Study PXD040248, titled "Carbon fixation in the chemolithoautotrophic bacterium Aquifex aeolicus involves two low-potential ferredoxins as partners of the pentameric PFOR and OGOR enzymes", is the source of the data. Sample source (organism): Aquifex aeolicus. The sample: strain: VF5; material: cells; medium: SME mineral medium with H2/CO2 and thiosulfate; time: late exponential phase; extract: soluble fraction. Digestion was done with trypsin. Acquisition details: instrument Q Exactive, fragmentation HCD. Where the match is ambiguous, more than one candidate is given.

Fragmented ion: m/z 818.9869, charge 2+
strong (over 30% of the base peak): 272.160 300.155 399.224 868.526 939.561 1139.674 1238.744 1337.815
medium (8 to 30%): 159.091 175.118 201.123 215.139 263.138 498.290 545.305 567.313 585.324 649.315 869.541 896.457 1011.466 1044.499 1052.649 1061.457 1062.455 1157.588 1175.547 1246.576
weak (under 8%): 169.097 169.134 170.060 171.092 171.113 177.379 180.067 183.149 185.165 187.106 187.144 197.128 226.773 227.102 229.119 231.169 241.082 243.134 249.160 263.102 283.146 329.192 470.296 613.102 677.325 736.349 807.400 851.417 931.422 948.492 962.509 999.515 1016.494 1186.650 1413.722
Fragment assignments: 175.118 y1; 545.305 y5; 868.526 y8; 939.561 y9; 1052.649 y10; 1139.674 y11; 1238.744 y12; 1337.815 y13; 171.113 b1; 300.155 b2; 399.224 b3; 498.290 b4; 585.324 b5; 567.313 b5-H2O; 272.160 a2; 470.296 a4; 169.097 AP internal; 187.106 VS internal; 201.123 SI internal; 229.119 EV internal
Assignment: [+57.0215]-LEVVSIAPLIGEAIR
Probability correct: 0.80
Alternative assignments: LE[+57.0215]VVSIAPLIGEAIR [0.10]
Localization is not certain.
Organism: Aquifex aeolicus; Precursor neutral mass: 1635.959 Da